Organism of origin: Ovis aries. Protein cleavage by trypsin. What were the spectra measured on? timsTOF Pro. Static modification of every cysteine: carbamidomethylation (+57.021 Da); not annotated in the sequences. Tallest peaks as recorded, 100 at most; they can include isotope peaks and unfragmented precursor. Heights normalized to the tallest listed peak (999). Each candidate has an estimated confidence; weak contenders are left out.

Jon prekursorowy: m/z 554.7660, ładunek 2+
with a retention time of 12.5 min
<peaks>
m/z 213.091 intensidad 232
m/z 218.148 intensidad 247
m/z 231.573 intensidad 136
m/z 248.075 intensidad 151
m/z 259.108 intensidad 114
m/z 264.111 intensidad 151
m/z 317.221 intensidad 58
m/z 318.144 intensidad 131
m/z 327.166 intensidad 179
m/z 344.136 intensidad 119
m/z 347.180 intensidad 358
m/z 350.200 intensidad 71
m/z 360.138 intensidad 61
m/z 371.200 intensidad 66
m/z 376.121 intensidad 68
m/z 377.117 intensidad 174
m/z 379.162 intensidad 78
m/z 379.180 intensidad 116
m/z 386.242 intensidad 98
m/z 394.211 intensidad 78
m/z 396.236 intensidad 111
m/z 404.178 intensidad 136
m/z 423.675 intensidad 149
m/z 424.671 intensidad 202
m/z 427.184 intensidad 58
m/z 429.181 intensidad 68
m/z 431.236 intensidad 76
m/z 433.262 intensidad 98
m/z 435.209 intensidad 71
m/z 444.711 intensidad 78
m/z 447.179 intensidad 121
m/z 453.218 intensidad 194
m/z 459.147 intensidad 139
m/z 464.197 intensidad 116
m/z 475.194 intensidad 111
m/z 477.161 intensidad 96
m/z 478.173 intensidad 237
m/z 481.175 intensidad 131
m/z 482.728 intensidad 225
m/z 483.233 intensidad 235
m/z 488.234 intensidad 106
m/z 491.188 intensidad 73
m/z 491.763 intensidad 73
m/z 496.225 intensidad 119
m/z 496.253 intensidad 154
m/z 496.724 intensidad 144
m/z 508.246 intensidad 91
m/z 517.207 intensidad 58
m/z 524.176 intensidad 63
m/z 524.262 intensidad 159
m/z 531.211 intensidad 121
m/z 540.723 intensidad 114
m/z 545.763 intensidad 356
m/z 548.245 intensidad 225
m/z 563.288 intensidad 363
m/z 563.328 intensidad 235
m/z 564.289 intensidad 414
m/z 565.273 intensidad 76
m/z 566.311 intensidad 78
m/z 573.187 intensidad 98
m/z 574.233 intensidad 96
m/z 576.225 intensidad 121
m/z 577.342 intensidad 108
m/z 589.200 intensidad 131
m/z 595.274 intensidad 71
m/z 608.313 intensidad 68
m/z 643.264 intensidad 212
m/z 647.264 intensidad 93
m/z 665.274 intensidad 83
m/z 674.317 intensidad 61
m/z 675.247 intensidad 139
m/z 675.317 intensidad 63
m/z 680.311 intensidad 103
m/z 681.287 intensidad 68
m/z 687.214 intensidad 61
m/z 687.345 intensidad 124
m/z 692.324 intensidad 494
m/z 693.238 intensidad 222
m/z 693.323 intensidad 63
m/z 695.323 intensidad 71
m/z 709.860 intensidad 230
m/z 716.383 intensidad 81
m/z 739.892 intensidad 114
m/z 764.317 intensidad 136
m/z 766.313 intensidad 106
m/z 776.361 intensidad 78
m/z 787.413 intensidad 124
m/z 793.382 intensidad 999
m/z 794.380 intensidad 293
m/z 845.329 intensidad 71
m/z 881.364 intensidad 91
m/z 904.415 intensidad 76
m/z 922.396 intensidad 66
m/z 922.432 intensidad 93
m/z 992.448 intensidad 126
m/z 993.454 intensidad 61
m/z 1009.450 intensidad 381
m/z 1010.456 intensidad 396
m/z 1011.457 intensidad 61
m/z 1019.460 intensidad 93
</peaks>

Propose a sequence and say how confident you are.
VSETEMDVAK
Confidence: near certain, 99%

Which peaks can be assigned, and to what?
218.148 y2, 317.221 y3, 563.288 y5, 692.324 y6, 793.382 y7, 922.432 y8, 1009.450 y9, 674.317 y6-H2O, 675.317 y6-NH3, 776.361 y7-NH3, 904.415 y8-H2O, 496.225 y9-H2O(2+), 496.724 y9-NH3(2+), 545.763 parent-H2O(2+), 376.121 int(EMD), 693.323 y6+i, 794.380 y7+i, 1010.456 y9+i, 1011.457 y9+2i

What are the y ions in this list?
y2, y3, y5, y6, y7, y8 and y9.